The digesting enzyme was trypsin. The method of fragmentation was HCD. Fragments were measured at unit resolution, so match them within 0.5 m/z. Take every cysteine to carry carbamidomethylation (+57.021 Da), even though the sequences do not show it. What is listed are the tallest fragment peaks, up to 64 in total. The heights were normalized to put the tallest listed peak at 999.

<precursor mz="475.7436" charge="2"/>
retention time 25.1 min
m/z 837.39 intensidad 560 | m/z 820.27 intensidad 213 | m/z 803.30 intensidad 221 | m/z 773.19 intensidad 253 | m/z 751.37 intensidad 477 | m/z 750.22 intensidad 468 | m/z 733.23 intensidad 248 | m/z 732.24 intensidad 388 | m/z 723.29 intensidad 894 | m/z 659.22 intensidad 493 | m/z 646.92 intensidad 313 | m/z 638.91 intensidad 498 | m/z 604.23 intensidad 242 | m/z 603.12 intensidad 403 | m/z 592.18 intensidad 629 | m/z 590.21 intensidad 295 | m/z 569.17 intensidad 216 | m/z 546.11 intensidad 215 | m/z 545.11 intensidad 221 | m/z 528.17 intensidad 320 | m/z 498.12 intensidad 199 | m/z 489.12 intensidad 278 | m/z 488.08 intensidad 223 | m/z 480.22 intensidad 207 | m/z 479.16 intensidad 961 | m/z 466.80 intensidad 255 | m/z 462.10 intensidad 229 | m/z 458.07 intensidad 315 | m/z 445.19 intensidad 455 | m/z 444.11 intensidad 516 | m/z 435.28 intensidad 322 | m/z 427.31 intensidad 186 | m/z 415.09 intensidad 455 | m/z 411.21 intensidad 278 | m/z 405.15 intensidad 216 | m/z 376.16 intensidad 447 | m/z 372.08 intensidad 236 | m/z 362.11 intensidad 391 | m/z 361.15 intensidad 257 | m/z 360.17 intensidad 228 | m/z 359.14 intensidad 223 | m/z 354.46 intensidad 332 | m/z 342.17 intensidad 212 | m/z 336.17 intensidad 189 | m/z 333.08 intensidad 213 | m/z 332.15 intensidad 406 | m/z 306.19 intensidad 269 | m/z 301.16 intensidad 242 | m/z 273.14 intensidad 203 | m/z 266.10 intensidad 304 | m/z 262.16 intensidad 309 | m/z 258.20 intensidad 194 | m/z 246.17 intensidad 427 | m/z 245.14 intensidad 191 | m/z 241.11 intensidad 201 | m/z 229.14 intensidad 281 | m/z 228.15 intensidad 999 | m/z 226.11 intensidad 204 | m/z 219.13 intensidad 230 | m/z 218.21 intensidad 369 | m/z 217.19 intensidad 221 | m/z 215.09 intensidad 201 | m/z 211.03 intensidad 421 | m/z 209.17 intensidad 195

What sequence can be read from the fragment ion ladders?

In neutral form, the 2+ precursor at m/z 475.7436 has a mass of 949.473 Da.

y ladder from the C-terminus, baseline water + proton = 19.018:
y2 218.21: +199.19 = maybe A + K/Q; order not shown
y3 332.15: +113.94 = N
y4 479.16: +147.01 = tentatively F, or M(+15.99)
y5 592.18: +113.02 = L/I
y6 723.29: +131.11 = M
y7 837.39: +114.10 = N
From the last y ion up to MH+: 113.09 = L/I

Start at 1.007 (a proton) and follow the b series from the N-terminus:
b2 228.15: +227.14 = maybe A + R, or K/Q + V, or L/I + N; order not shown
b3 359.14: +130.99 = M

Result: LNML(147.01 Da)N(199.19 Da), incomplete where a mass is shown. L = Leu or Ile.

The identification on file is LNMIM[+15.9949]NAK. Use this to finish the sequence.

147.01 = M[+15.9949] (calculated 147.035)
199.19 = AK (calculated 199.132)
The peptide's calculated mass is 949.473 Da.

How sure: near certain, 99%
Annotation: {"211.03": "b2-NH3", "218.21": "y2", "228.15": "b2", "332.15": "y3", "342.17": "b3-NH3", "359.14": "b3", "362.11": "y6²⁺", "466.80": "parent-H2O²⁺", "479.16": "y4", "480.22": "y4 isotope", "592.18": "y5", "723.29": "y6", "837.39": "y7"}